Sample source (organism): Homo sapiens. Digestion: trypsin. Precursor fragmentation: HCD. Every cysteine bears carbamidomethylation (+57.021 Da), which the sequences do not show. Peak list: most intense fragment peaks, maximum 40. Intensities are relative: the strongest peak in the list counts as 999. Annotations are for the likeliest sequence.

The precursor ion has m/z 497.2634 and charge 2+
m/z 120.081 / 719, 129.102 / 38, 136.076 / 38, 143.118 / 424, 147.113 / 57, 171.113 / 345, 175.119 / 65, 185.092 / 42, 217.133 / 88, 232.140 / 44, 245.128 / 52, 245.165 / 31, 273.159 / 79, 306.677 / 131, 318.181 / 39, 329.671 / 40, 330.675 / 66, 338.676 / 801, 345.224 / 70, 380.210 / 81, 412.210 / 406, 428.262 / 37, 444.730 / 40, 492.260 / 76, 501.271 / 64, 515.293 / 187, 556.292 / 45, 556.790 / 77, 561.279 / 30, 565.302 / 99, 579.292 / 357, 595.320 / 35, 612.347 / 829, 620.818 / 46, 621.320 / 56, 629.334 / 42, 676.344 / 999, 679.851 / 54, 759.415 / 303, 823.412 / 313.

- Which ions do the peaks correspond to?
  175.119 [y1]; 232.140 [y2]; 345.224 [y3]; 492.260 [y4]; 579.292 [y5]; 676.344 [y6]; 338.676 [y6^2+]; 823.412 [y7]; 412.210 [y7^2+]; 171.113 [b2]; 318.181 [b3]; 428.262 [y4-CH4SO]; 515.293 [y5-CH4SO]; 561.279 [y5-H2O]; 612.347 [y6-CH4SO]; 306.677 [y6-CH4SO^2+]; 329.671 [y6-H2O^2+]; 759.415 [y7-CH4SO]; 380.210 [y7-CH4SO^2+]; 143.118 [a2]; 185.092 [int. PS]; 217.133 [int. FP-CO]; 245.128 [int. FP]; 120.081 [imm. F]

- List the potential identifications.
  AVFPSM[Oxidation]IGR
Reliability: 0.99